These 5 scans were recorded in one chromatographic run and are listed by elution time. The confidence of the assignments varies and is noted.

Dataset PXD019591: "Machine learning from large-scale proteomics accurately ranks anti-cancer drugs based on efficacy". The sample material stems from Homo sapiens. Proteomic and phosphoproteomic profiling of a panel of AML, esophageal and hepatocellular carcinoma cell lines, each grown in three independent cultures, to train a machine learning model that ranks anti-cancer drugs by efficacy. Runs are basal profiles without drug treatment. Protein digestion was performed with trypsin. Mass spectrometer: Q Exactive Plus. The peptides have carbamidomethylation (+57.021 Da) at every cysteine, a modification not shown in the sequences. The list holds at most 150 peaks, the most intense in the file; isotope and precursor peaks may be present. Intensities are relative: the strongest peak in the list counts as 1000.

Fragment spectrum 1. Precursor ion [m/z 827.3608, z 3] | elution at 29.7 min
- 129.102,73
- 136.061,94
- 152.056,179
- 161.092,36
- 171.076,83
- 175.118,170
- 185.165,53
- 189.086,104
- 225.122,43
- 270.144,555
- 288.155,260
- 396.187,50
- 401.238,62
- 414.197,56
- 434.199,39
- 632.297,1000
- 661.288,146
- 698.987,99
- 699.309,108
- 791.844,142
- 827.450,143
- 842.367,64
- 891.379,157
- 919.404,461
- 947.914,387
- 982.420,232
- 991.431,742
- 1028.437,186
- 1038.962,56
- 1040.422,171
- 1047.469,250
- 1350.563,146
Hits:
1. STVISGPGTGKGS[Phospho]QDHSGDPTSGDR: fairly confident, 95%
Modified residues: phosphorylation on S13; Theoretical neutral mass: 2479.0613 Da
Ions assigned:
175.118 y1
434.199 y4
632.297 y6
891.379 y9
1028.437 y10
1040.422 y21++
189.086 b2
288.155 b3
401.238 b4
791.844 y16-H3PO4++
842.367 y17-H3PO4++
919.404 y19-H3PO4++
947.914 y20-H3PO4++
991.431 y21-H3PO4++
171.076 b2-H2O
270.144 b3-H2O
161.092 a2

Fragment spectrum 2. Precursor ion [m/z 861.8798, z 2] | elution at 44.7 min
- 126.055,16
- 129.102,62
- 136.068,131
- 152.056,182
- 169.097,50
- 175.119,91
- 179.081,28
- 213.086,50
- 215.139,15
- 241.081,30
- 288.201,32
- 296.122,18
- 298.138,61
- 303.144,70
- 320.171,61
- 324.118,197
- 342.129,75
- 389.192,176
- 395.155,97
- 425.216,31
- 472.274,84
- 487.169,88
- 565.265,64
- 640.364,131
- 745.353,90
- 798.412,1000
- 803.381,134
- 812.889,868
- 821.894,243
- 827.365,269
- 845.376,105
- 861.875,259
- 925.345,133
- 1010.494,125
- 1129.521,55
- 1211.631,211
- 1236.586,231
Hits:
1. YRS[Phospho]PEPDPYLSYR: confident, 99%
Modified residues: phosphorylation on S3; Theoretical neutral mass: 1721.7451 Da; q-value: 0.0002
Ions assigned:
175.119 y1
425.216 y3
798.412 y6
1010.494 y8
1236.586 y10
320.171 b2
487.169 b3
925.345 b7
303.144 b2-NH3
389.192 b3-H3PO4
827.365 b7-H3PO4
812.889 precursor-H3PO4++
861.875 precursor++
213.086 internal PD
324.118 internal EPD-H2O
342.129 internal EPD

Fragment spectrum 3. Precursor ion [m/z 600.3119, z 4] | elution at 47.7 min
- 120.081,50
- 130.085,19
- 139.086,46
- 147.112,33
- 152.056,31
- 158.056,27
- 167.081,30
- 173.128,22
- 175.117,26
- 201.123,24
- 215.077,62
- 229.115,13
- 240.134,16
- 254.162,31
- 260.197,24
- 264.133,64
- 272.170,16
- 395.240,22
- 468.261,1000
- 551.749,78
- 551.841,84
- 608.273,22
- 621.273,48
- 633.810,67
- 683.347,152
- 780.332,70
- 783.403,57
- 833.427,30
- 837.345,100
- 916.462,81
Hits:
1. SRS[Phospho]PLLVTVVESDPRPQGQPR: leaning, 70%
2. S[Phospho]RSPLLVTVVESDPRPQGQPR: doubtful, 20%
The site of the modification is ambiguous.
Ions assigned, assuming the first:
175.117 y1
272.170 y2
468.261 y8++
633.810 y11++
683.347 y12++
783.403 y14++
621.273 b5
833.427 b7
254.162 y2-H2O
916.462 b8-H2O
173.128 internal VT-CO
201.123 internal VT
229.115 internal VE

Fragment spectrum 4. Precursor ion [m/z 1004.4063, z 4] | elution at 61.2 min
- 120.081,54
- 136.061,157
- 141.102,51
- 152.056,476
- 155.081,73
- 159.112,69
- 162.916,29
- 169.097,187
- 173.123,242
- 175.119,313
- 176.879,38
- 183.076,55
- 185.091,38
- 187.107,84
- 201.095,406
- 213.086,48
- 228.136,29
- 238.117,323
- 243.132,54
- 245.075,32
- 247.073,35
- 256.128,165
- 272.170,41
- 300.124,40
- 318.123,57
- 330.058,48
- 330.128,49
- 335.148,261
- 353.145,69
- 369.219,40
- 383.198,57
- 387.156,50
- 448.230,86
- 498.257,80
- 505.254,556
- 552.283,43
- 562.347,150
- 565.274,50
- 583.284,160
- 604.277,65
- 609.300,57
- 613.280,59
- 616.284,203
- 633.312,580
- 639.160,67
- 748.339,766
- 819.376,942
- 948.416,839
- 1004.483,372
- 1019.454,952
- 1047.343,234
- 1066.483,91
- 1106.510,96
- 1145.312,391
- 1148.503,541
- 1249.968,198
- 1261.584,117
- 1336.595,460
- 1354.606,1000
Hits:
1. EAPERPSLEDTEPSDS[Phospho]GDEMMDPASLEAEADQGLCR: doubtful, 35%
2. EAPERPSLEDTEPS[Phospho]DSGDEMMDPASLEAEADQGLCR: doubtful, 25%
3. EAPERPS[Phospho]LEDTEPSDSGDEMMDPASLEAEADQGLCR: doubtful, 15%
4. EAPERPSLEDTEPSDSGDEMMDPAS[Phospho]LEAEADQGLCR: doubtful, 10%
The site of the modification is ambiguous.
Ions assigned, assuming the first:
175.119 y1
335.148 y2
448.230 y3
505.254 y4
633.312 y5
748.339 y6
819.376 y7
948.416 y8
1019.454 y9
1148.503 y10
1261.584 y11
583.284 b5
613.280 b11++
1354.606 b12
1249.968 b22++
318.123 y2-NH3
616.284 y5-NH3
183.076 b2-H2O
565.274 b5-H2O
1106.510 b10-H2O
604.277 b11-H2O++
1336.595 b12-H2O
141.102 internal AP-CO
169.097 internal AP
185.091 internal PS
213.086 internal DP
238.117 internal PAS-H2O
243.132 internal LE
245.075 internal ED
247.073 internal MD
256.128 internal PAS
330.128 internal EAE
498.257 internal PASLE
639.160 internal PSDS[Phospho]GD

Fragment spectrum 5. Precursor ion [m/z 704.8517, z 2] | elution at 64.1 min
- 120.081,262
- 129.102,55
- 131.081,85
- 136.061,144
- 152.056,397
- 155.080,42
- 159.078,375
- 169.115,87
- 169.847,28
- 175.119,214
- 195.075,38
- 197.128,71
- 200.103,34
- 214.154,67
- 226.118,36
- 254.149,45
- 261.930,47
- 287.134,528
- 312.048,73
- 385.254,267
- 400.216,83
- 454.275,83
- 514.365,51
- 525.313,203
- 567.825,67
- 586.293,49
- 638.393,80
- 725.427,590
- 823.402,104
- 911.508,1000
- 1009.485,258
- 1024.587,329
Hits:
1. SAQIWSLAS[Phospho]PLR: confident, 99%
Modified residues: phosphorylation on S9; Theoretical neutral mass: 1407.6912 Da
Ions assigned:
175.119 y1
385.254 y3
823.402 y7
1009.485 y8
159.078 b2
287.134 b3
400.216 b4
586.293 b5
454.275 y4-H3PO4
525.313 y5-H3PO4
638.393 y6-H3PO4
725.427 y7-H3PO4
911.508 y8-H3PO4
1024.587 y9-H3PO4
131.081 a2
200.103 internal AQ